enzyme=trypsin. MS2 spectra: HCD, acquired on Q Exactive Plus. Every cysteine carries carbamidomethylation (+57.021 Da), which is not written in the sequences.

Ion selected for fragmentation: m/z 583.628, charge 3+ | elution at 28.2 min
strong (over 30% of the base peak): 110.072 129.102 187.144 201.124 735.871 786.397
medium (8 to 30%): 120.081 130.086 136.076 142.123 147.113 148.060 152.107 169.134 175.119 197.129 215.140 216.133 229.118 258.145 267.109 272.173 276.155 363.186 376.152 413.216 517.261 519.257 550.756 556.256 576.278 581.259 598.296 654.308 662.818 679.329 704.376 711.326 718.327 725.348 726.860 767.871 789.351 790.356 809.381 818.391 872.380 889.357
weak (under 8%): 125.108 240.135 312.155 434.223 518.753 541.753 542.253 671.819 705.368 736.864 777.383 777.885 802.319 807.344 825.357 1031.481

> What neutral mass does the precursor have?
It comes to 1747.862 Da, via (m/z − 1.00728) × 3.

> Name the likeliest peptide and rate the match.
LTLSM[Oxidation]RPDDKYHEK, 0.99

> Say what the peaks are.
147.113	y1
276.155	y2
413.216	y3
576.278	y4
704.376	y5
1031.481	y8
711.326	y11(2+)
767.871	y12(2+)
818.391	y13(2+)
215.140	b2
129.102	y1-18
130.086	y1-17
258.145	y2-18
679.329	y11-64(2+)
735.871	y12-64(2+)
786.397	y13-64(2+)
809.381	y13-18(2+)
197.129	b2-18
187.144	a2
110.072	imm H
136.076	imm Y

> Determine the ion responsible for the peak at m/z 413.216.
The ion y3 gives the peak at m/z 413.216; it corresponds to the last 3 residues (HEK), charge 1+.

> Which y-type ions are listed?
y1, y2, y3, y4, y5, y8, y11, y12 and y13.

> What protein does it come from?
Presequence protease, mitochondrial (PITRM1, Q5JRX3), residues 500 to 513.